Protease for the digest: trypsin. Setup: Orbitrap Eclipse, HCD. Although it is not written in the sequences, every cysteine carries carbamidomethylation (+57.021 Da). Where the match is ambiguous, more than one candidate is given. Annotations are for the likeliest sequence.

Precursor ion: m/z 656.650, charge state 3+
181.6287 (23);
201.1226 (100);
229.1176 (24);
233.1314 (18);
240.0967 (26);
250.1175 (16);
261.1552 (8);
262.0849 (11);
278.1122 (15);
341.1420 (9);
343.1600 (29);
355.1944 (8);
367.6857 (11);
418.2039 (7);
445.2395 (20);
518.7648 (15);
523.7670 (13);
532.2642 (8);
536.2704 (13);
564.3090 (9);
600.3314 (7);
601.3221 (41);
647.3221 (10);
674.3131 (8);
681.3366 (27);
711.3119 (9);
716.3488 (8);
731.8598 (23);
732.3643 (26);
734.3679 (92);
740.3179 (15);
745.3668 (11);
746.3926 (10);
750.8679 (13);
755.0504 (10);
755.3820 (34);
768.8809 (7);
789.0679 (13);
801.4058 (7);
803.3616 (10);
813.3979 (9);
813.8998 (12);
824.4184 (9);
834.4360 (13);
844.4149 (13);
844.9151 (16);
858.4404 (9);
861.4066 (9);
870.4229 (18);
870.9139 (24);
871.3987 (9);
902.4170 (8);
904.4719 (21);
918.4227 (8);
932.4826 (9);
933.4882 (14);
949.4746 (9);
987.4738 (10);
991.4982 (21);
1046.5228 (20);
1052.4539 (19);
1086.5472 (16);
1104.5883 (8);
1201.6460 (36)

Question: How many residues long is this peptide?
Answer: It contains 17 residues.

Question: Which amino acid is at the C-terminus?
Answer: Arginine, symbol R.

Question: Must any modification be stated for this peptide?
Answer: No reportable modification.

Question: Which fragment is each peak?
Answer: a2 201.1226 | b2 229.1176 | int(NY-CO) 250.1175 | int(TC) 262.0849 | int(NY) 278.1122 | b3 343.1600 | int(PLSG) 355.1944 | y6^2+ 367.6857 | y4 536.2704 | y11^2+ 601.3221 | y12^2+ 681.3366 | y6-H2O 716.3488 | y13^2+ 731.8598 | y13^2+ isotope 732.3643 | y6 734.3679 | y14^2+ 813.3979 | y14^2+ isotope 813.8998 | y15-H2O^2+ 861.4066 | y15^2+ 870.4229 | y8 904.4719 | y9 991.4982 | y10 1104.5883 | y11 1201.6460

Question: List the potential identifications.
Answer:
#1 DINYTCPLSGIPTHHSR (prob. 99%)

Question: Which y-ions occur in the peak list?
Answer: y4, y6, y8, y9, y10, y11, y12, y13, y14 and y15.